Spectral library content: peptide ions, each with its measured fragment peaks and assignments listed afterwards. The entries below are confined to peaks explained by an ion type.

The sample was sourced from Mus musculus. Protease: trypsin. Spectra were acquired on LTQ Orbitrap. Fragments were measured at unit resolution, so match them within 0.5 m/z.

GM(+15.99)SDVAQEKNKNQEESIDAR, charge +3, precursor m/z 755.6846
(1061.6,13) "y9"
(1031.2,36) "y18++"
(1010.6,100) "b18++"
(987.7,11) "y17++"
(978.5,37) "y17-H2O++"
(953.1,10) "b17++"
(948.5,7) "y8 isotope"
(947.4,10) "y8"
(930.4,27) "y16++ or y8-NH3"
(880.8,42) "y15++"
(819.4,7) "y7"
(690.5,11) "y6"
(688.1,15) "y18+++ or b7-NH3"
(246.0,35) "y2"
Certainty: secure